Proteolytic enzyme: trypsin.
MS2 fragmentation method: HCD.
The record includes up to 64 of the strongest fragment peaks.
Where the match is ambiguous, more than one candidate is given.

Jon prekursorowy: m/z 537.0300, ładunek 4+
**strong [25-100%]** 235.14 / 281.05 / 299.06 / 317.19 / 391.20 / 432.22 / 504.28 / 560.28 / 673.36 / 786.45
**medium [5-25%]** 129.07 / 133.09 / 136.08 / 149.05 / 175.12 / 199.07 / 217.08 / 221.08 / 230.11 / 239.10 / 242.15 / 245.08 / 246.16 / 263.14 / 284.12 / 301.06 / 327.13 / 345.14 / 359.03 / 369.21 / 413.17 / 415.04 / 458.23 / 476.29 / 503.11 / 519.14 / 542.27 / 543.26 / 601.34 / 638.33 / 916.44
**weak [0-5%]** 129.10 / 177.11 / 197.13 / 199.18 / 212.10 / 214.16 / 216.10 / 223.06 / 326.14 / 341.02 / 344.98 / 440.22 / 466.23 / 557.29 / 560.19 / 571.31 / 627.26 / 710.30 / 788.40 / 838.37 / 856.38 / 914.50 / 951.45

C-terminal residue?
Arginine (R)

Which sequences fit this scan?
YVQLPADEVDTQLLQDAAR
Reliability: 0.90

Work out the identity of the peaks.
560.28 y5+
391.20 b3+
673.36 y6+
432.22 y4+
317.19 y3+
504.28 b4+
235.14 a2+
786.45 y7+
284.12 internal PAD
916.44 b8+
136.08 immonium Y
175.12 y1+
245.08 internal DE
543.26 y5-NH3+
458.23 internal DTQL
345.14 internal DTQ
263.14 b2+
246.16 y2+
242.15 internal QL
327.13 internal DTQ-H2O
413.17 internal PADE
230.11 internal TQ
217.08 internal DT
542.27 y5-H2O+
476.29 a4+
601.34 b5+
199.07 internal DT-H2O
627.26 internal PADEVD
214.16 internal QL-CO
914.50 y8+
212.10 internal TQ-H2O

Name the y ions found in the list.
y1, y2, y3, y4, y5, y6, y7 and y8.

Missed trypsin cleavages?
It has none.

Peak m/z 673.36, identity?
Peak at m/z 673.36, assigned y6+: the last 6 residues (LQDAAR), charge 1+.

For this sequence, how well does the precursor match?
Expected m/z 537.0260; deviation +7.4 ppm.